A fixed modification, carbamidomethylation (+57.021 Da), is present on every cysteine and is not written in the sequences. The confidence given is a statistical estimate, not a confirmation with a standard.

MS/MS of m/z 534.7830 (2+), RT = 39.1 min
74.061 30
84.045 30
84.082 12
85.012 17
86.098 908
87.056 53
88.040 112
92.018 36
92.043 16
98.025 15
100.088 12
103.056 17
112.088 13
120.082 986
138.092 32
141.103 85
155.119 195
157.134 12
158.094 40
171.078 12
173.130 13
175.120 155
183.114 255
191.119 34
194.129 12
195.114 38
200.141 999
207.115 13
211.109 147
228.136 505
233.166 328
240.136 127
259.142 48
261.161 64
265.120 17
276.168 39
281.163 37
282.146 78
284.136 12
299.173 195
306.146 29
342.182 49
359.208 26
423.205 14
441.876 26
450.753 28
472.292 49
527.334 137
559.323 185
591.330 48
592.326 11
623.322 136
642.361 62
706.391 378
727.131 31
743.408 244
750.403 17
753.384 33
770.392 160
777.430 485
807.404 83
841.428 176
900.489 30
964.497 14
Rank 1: INALFM(+15.99)STR
Conf.: leaning, 75%
Alternatives: another sequence or form [doubtful, 25%]
Peak assignments:
175.120: y1 +R
276.168: y2 +T
770.392: y6
841.428: y7 +A
228.136: b2 +IN
299.173: b3 +A
559.323: b5 +LF
158.094: y1-NH3
259.142: y2-NH3
706.391: y6-CH4SO
777.430: y7-CH4SO
211.109: b2-NH3
281.163: b3-H2O
282.146: b3-NH3
642.361: b6-CH4SO
200.141: a2
233.166: int. LF-CO
261.161: int. LF
74.061: imm. T
86.098: imm. L/I
87.056: imm. N
112.088: imm. R-NH3
120.082: imm. F

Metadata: Source organism: Homo sapiens. Sample details: strain: Flp-In T-REx HEK293; material: cell lysate; genotype: stable expression of EGFP-CALCOCO1; treatment: bait: EGFP-CALCOCO1; extract: GFP immunoprecipitate. Proteins were cut into peptides with trypsin. Mass spectrometer: Q Exactive. Fragmentation method: HCD.